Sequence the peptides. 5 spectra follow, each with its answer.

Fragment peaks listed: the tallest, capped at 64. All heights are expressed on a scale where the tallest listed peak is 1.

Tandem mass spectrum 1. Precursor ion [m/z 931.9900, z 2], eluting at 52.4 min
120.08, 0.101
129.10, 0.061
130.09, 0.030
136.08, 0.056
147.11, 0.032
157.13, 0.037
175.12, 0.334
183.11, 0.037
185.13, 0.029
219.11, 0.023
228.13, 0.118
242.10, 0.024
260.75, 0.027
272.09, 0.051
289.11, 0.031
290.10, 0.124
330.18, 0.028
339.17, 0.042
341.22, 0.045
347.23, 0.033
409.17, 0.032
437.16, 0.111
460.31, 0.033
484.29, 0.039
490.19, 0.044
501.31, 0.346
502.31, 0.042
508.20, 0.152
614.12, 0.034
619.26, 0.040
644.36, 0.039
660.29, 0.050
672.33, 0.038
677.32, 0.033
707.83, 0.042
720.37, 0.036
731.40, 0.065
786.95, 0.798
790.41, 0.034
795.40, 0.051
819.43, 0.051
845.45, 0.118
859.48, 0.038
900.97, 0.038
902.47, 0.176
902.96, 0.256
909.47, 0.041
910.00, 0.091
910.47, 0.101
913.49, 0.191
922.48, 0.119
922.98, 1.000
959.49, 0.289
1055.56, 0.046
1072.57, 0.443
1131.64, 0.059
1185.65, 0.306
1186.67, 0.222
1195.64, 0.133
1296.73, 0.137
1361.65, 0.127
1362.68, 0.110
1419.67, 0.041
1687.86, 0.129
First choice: SSDFAK[Acetyl]IINNTENLVR - probable, 90%
Mods: acetylation on K6 | Formula: C80H131N23O28 | Share of listed intensity explained: 53% | Source protein: Phosphoserine aminotransferase (PSAT1, Q9Y617) | Species: Homo sapiens
Ion assignments:
120.08, 0.101 [immonium F]
129.10, 0.061 [?]
130.09, 0.030 [?]
136.08, 0.056 [?]
147.11, 0.032 [?]
157.13, 0.037 [?]
175.12, 0.334 [y1]
183.11, 0.037 [?]
185.13, 0.029 [?]
219.11, 0.023 [int(FA)]
228.13, 0.118 [int(IN)]
242.10, 0.024 [?]
260.75, 0.027 [?]
272.09, 0.051 [b3-H2O]
289.11, 0.031 [?]
290.10, 0.124 [b3]
330.18, 0.028 [?]
339.17, 0.042 [?]
341.22, 0.045 [int(IIN)]
347.23, 0.033 [?]
409.17, 0.032 [a4]
437.16, 0.111 [b4]
460.31, 0.033 [?]
484.29, 0.039 [y4-NH3]
490.19, 0.044 [b5-H2O]
501.31, 0.346 [y4]
502.31, 0.042 [?]
508.20, 0.152 [b5]
614.12, 0.034 [?]
619.26, 0.040 [?]
644.36, 0.039 [?]
660.29, 0.050 [b6-H2O]
672.33, 0.038 [?]
677.32, 0.033 [?]
707.83, 0.042 [?]
720.37, 0.036 [?]
731.40, 0.065 [y6]
786.95, 0.798 [?]
790.41, 0.034 [?]
795.40, 0.051 [b14^2]
819.43, 0.051 [?]
845.45, 0.118 [y7]
859.48, 0.038 [?]
900.97, 0.038 [?]
902.47, 0.176 [?]
902.96, 0.256 [?]
909.47, 0.041 [?]
910.00, 0.091 [?]
910.47, 0.101 [?]
913.49, 0.191 [?]
922.48, 0.119 [?]
922.98, 1.000 [precursor-H2O^2]
959.49, 0.289 [y8]
1055.56, 0.046 [y9-NH3]
1072.57, 0.443 [y9]
1131.64, 0.059 [?]
1185.65, 0.306 [y10]
1186.67, 0.222 [?]
1195.64, 0.133 [?]
1296.73, 0.137 [?]
1361.65, 0.127 [?]
1362.68, 0.110 [b12]
1419.67, 0.041 [?]
1687.86, 0.129 [?]

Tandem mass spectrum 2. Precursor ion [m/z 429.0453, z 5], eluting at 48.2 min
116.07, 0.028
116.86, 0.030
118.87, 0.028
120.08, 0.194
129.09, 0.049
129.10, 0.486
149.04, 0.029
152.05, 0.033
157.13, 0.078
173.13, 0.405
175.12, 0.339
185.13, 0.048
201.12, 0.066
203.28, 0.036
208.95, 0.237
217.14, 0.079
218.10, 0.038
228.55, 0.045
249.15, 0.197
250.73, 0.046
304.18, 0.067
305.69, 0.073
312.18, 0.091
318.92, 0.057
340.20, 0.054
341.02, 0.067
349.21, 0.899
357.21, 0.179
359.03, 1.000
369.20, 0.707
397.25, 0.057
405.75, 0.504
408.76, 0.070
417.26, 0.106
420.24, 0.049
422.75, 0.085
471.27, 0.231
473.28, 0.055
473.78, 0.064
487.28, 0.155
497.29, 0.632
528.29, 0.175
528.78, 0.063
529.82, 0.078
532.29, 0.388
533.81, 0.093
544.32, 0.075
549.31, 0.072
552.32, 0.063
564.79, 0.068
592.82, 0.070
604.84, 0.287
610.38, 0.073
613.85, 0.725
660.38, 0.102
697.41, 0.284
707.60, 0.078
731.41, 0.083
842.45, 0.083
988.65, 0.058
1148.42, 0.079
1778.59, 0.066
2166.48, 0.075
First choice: RFLDKALELNMLSLKGHR - secure, 99%
Mods: none | Formula: C95H161N29O25S | Share of listed intensity explained: 57% | Source protein: Phosphoserine aminotransferase (PSAT1, Q9Y617) | Species: Homo sapiens
Ion assignments:
116.07, 0.028 [?]
116.86, 0.030 [?]
118.87, 0.028 [?]
120.08, 0.194 [immonium F]
129.09, 0.049 [?]
129.10, 0.486 [?]
149.04, 0.029 [?]
152.05, 0.033 [?]
157.13, 0.078 [int(AL-CO)]
173.13, 0.405 [int(LS-CO)]
175.12, 0.339 [y1]
185.13, 0.048 [int(AL)]
201.12, 0.066 [int(LS)]
203.28, 0.036 [?]
208.95, 0.237 [?]
217.14, 0.079 [?]
218.10, 0.038 [?]
228.55, 0.045 [?]
249.15, 0.197 [y4^2]
250.73, 0.046 [?]
304.18, 0.067 [b2]
305.69, 0.073 [y5^2]
312.18, 0.091 [y2]
318.92, 0.057 [?]
340.20, 0.054 [y6-H2O^2]
341.02, 0.067 [?]
349.21, 0.899 [y6^2]
357.21, 0.179 [b6-H2O^2]
359.03, 1.000 [?]
369.20, 0.707 [y3]
397.25, 0.057 [?]
405.75, 0.504 [y7^2]
408.76, 0.070 [?]
417.26, 0.106 [b3]
420.24, 0.049 [?]
422.75, 0.085 [b7^2]
471.27, 0.231 [y8^2]
473.28, 0.055 [?]
473.78, 0.064 [?]
487.28, 0.155 [b8^2]
497.29, 0.632 [y4]
528.29, 0.175 [y9^2]
528.78, 0.063 [?]
529.82, 0.078 [?]
532.29, 0.388 [b4]
533.81, 0.093 [?]
544.32, 0.075 [?]
549.31, 0.072 [?]
552.32, 0.063 [?]
564.79, 0.068 [?]
592.82, 0.070 [?]
604.84, 0.287 [?]
610.38, 0.073 [y5]
613.85, 0.725 [?]
660.38, 0.102 [b5]
697.41, 0.284 [y6]
707.60, 0.078 [?]
731.41, 0.083 [?]
842.45, 0.083 [?]
988.65, 0.058 [?]
1148.42, 0.079 [?]
1778.59, 0.066 [?]
2166.48, 0.075 [?]

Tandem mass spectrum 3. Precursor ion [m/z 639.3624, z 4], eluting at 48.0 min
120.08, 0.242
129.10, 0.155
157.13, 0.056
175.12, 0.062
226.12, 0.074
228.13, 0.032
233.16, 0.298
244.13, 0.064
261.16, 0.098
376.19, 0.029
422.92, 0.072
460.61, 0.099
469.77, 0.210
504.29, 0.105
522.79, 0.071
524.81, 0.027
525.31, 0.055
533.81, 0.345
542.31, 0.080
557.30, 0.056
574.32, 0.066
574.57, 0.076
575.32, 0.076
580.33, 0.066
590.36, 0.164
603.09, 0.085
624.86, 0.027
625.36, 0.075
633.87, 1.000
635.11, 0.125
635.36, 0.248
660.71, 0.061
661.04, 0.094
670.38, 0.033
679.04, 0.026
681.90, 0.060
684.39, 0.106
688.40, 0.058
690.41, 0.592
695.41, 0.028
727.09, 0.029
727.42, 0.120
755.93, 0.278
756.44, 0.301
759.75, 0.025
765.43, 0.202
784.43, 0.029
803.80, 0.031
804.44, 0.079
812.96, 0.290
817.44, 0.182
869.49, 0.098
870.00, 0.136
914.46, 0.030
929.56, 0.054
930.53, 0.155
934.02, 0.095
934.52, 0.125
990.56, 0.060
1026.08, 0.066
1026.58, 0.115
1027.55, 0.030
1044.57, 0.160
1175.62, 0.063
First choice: FLDKALELNMLSLKGHRSVGGIR - secure, 99%
Mods: none | Formula: C113H192N34O31S | Share of listed intensity explained: 89% | Source protein: Phosphoserine aminotransferase (PSAT1, Q9Y617) | Species: Homo sapiens
Ion assignments:
120.08, 0.242 [immonium F]
129.10, 0.155 [?]
157.13, 0.056 [?]
175.12, 0.062 [y1]
226.12, 0.074 [?]
228.13, 0.032 [int(LN)]
233.16, 0.298 [a2]
244.13, 0.064 [b4-NH3^2]
261.16, 0.098 [b2]
376.19, 0.029 [b3]
422.92, 0.072 [y12^3]
460.61, 0.099 [y13^3]
469.77, 0.210 [y9^2]
504.29, 0.105 [?]
522.79, 0.071 [b9^2]
524.81, 0.027 [y10-H2O^2]
525.31, 0.055 [?]
533.81, 0.345 [y10^2]
542.31, 0.080 [y15^3]
557.30, 0.056 [b5-H2O]
574.32, 0.066 [y21^4]
574.57, 0.076 [y21^4 13C]
575.32, 0.076 [b5]
580.33, 0.066 [?]
590.36, 0.164 [y11^2]
603.09, 0.085 [?]
624.86, 0.027 [y12-H2O^2]
625.36, 0.075 [y12-NH3^2]
633.87, 1.000 [y12^2]
635.11, 0.125 [precursor-NH3^4]
635.36, 0.248 [precursor-NH3^4 13C]
660.71, 0.061 [y18^3]
661.04, 0.094 [y18^3 13C]
670.38, 0.033 [?]
679.04, 0.026 [?]
681.90, 0.060 [y13-NH3^2]
684.39, 0.106 [y19^3]
688.40, 0.058 [b6]
690.41, 0.592 [y13^2]
695.41, 0.028 [?]
727.09, 0.029 [y20^3]
727.42, 0.120 [y7-NH3]
755.93, 0.278 [y14^2]
756.44, 0.301 [y14^2 13C]
759.75, 0.025 [?]
765.43, 0.202 [y21^3]
784.43, 0.029 [?]
803.80, 0.031 [?]
804.44, 0.079 [y15-NH3^2]
812.96, 0.290 [y15^2]
817.44, 0.182 [b7]
869.49, 0.098 [y16^2]
870.00, 0.136 [y16^2 13C]
914.46, 0.030 [?]
929.56, 0.054 [?]
930.53, 0.155 [b8]
934.02, 0.095 [y17^2]
934.52, 0.125 [y17^2 13C]
990.56, 0.060 [y18^2]
1026.08, 0.066 [y19^2]
1026.58, 0.115 [y19^2 13C]
1027.55, 0.030 [b18^2]
1044.57, 0.160 [b9]
1175.62, 0.063 [b10]

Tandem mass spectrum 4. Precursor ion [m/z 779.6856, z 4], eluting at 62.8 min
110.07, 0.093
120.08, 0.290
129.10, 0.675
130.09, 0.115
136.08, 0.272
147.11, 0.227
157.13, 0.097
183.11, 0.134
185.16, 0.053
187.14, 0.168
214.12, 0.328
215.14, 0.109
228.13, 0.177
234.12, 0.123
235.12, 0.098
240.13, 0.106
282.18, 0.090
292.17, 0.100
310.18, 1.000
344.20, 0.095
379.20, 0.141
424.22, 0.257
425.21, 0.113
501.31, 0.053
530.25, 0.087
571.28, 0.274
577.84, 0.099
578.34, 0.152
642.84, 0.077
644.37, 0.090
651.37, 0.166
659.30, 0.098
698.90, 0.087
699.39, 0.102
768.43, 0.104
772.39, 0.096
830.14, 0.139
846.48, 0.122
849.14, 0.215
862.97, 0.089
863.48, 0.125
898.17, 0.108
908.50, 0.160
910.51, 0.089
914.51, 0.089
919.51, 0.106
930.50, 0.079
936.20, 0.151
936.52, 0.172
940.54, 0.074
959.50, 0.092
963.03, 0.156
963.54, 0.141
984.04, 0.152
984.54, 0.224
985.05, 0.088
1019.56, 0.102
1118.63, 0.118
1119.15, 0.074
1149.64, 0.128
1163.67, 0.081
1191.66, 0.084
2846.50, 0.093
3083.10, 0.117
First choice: [Gln->pyro-Glu]-QVVNFGPGPAKLPHSVLLEIQKELLDYK - secure, 99%
Mods: cyclisation to pyroglutamate on the N-terminus | Formula: C146H231N35O40 | Share of listed intensity explained: 65% | Source protein: Phosphoserine aminotransferase (PSAT1, Q9Y617) | Species: Homo sapiens
Ion assignments:
110.07, 0.093 [immonium H]
120.08, 0.290 [immonium F]
129.10, 0.675 [y1-H2O]
130.09, 0.115 [y1-NH3]
136.08, 0.272 [immonium Y]
147.11, 0.227 [y1]
157.13, 0.097 [?]
183.11, 0.134 [a2]
185.16, 0.053 [?]
187.14, 0.168 [?]
214.12, 0.328 [int(VN)]
215.14, 0.109 [?]
228.13, 0.177 [?]
234.12, 0.123 [?]
235.12, 0.098 [int(PH)]
240.13, 0.106 [?]
282.18, 0.090 [a3]
292.17, 0.100 [b3-H2O]
310.18, 1.000 [b3]
344.20, 0.095 [?]
379.20, 0.141 [?]
424.22, 0.257 [b4]
425.21, 0.113 [y3]
501.31, 0.053 [?]
530.25, 0.087 [?]
571.28, 0.274 [b5]
577.84, 0.099 [?]
578.34, 0.152 [?]
642.84, 0.077 [?]
644.37, 0.090 [?]
651.37, 0.166 [y5]
659.30, 0.098 [?]
698.90, 0.087 [?]
699.39, 0.102 [?]
768.43, 0.104 [?]
772.39, 0.096 [?]
830.14, 0.139 [y22^3]
846.48, 0.122 [?]
849.14, 0.215 [y23^3]
862.97, 0.089 [b17^2]
863.48, 0.125 [b17^2 13C]
898.17, 0.108 [y24^3]
908.50, 0.160 [y7]
910.51, 0.089 [b18-H2O^2]
914.51, 0.089 [y15^2]
919.51, 0.106 [b18^2]
930.50, 0.079 [?]
936.20, 0.151 [b26^3]
936.52, 0.172 [?]
940.54, 0.074 [?]
959.50, 0.092 [?]
963.03, 0.156 [y16^2]
963.54, 0.141 [?]
984.04, 0.152 [b19^2]
984.54, 0.224 [b19^2 13C]
985.05, 0.088 [?]
1019.56, 0.102 [?]
1118.63, 0.118 [?]
1119.15, 0.074 [y19^2]
1149.64, 0.128 [y9]
1163.67, 0.081 [?]
1191.66, 0.084 [b12]
2846.50, 0.093 [?]
3083.10, 0.117 [?]

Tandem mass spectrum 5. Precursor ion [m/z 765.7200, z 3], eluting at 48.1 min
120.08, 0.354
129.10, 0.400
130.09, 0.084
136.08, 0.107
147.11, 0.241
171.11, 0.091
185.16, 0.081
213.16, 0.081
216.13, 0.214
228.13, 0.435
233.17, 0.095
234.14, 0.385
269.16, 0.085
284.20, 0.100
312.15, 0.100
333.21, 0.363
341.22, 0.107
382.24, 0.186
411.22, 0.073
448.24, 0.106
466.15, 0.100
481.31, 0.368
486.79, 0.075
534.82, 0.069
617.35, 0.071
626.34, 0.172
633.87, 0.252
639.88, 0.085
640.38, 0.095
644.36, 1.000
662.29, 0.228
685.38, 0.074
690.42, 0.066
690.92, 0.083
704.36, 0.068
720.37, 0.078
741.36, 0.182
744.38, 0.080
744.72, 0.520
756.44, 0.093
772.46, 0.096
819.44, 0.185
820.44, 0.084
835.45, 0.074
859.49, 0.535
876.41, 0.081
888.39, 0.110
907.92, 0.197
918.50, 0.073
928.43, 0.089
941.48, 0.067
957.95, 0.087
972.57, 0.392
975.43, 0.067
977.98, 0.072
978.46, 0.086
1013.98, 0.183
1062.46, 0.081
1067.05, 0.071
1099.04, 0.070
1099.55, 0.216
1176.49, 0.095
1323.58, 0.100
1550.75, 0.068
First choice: [Acetyl]-GAVLVC[Carbamidomethyl]DMSSNFLSKPVDVSK - secure, 99%
Mods: acetylation on the N-terminus and carbamidomethylation on C6 | Formula: C99H163N25O33S2 | Share of listed intensity explained: 49% | Source protein: Phosphoserine aminotransferase (PSAT1, Q9Y617) | Species: Homo sapiens
Ion assignments:
120.08, 0.354 [immonium F]
129.10, 0.400 [y1-H2O]
130.09, 0.084 [y1-NH3]
136.08, 0.107 [?]
147.11, 0.241 [y1]
171.11, 0.091 [int(AV)]
185.16, 0.081 [int(VL-CO)]
213.16, 0.081 [int(VL)]
216.13, 0.214 [y2-H2O]
228.13, 0.435 [?]
233.17, 0.095 [?]
234.14, 0.385 [y2]
269.16, 0.085 [?]
284.20, 0.100 [int(AVL)]
312.15, 0.100 [int(PVD)]
333.21, 0.363 [y3]
341.22, 0.107 [?]
382.24, 0.186 [?]
411.22, 0.073 [int(PVDV)]
448.24, 0.106 [y4]
466.15, 0.100 [?]
481.31, 0.368 [?]
486.79, 0.075 [y9^2]
534.82, 0.069 [?]
617.35, 0.071 [y11^2]
626.34, 0.172 [?]
633.87, 0.252 [?]
639.88, 0.085 [?]
640.38, 0.095 [?]
644.36, 1.000 [y6]
662.29, 0.228 [?]
685.38, 0.074 [?]
690.42, 0.066 [?]
690.92, 0.083 [?]
704.36, 0.068 [?]
720.37, 0.078 [?]
741.36, 0.182 [?]
744.38, 0.080 [?]
744.72, 0.520 [?]
756.44, 0.093 [?]
772.46, 0.096 [y7]
819.44, 0.185 [?]
820.44, 0.084 [?]
835.45, 0.074 [?]
859.49, 0.535 [y8]
876.41, 0.081 [?]
888.39, 0.110 [b8]
907.92, 0.197 [?]
918.50, 0.073 [?]
928.43, 0.089 [?]
941.48, 0.067 [?]
957.95, 0.087 [?]
972.57, 0.392 [y9]
975.43, 0.067 [b9]
977.98, 0.072 [?]
978.46, 0.086 [?]
1013.98, 0.183 [?]
1062.46, 0.081 [b10]
1067.05, 0.071 [?]
1099.04, 0.070 [?]
1099.55, 0.216 [?]
1176.49, 0.095 [?]
1323.58, 0.100 [b12]
1550.75, 0.068 [?]

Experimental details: The sample under study is from Homo sapiens. Peptides were produced with trypsin as the protease. Peptide fragmentation: HCD.